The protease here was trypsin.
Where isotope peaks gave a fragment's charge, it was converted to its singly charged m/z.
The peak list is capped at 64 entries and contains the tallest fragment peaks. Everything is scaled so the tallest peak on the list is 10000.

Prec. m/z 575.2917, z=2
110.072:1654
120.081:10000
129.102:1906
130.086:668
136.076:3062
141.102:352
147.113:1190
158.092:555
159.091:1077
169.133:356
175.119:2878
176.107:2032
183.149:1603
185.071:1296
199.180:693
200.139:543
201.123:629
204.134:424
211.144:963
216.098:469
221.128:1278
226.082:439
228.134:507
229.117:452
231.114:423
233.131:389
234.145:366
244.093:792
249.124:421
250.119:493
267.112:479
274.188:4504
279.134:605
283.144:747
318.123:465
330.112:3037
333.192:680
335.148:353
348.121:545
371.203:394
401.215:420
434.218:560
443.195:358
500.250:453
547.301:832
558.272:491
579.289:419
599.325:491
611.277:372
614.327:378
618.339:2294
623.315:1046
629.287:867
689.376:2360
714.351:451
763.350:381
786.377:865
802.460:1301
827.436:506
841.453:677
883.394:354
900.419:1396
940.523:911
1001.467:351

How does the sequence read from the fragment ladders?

The precursor at m/z 575.2917, charge 2+, has a neutral mass of 1148.569 Da.

y series, read from the C-terminus, starting from water plus a proton (19.018):
y1 175.119: +156.101 = R
y2 335.148: +160.029 = C(+57.02)
y3 434.218: +99.070 = V
y4 547.301: +113.083 = L/I
y5 618.339: +71.038 = A
y6 689.376: +71.037 = A
y7 802.460: +113.084 = L/I
Intact peptide (MH+) less the final y ion: 347.12 = a gap of unknown composition

Result: {347.12}LAALVC[Carbamidomethyl]R, incomplete where a mass is shown. L is written for L/I.

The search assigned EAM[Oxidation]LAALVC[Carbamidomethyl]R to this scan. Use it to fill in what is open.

347.12 = EAM[Oxidation] (calculated 347.115)
Total: 1148.568 Da calculated, 1148.569 Da from the precursor.

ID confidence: high, 99%
Annotation:
158.092 → y1-NH3
175.119 → y1
318.123 → y2-NH3
330.112 → b3-H2O
335.148 → y2
348.121 → b3
434.218 → y3
443.195 → b4-H2O
547.301 → y4
618.339 → y5
689.376 → y6
802.460 → y7